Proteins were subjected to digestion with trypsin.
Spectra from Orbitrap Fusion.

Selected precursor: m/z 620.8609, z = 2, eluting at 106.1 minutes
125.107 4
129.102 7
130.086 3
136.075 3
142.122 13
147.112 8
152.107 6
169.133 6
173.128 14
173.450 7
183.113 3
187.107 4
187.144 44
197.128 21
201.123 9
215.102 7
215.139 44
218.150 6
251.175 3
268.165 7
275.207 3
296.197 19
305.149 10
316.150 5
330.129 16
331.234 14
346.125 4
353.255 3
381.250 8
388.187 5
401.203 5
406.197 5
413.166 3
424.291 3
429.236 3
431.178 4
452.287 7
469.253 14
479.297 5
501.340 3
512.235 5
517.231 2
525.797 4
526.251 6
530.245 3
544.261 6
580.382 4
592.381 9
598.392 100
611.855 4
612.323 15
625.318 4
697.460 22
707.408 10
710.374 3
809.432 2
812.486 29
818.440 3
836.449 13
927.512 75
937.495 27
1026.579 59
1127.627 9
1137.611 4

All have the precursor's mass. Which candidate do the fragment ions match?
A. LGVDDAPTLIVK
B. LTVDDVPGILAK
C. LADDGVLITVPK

B fits best.

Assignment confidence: 99%
Identified fragments: 598.392 y6; 927.512 y9; 1026.579 y10; 187.144 a2; 215.139 b2; 812.486 y8; 697.460 y7; 197.128 b2-H2O; 296.197 b3-H2O; 330.129 internal VDD; 331.234 y3; 1127.627 y11; 201.123 y2-NH3; 381.250 internal PGIL; 147.112 y1; 129.102 y1-H2O; 268.165 internal PGI; 452.287 internal PGILA; 215.102 internal VD; 526.251 b5-H2O; 544.261 b5; 218.150 y2; 316.150 internal TVD; 187.107 internal VD-CO; 431.178 internal TVDD; 611.855 precursor-H2O(2+); 625.318 b6-H2O; 429.236 b4; 501.340 y5; 130.086 y1-NH3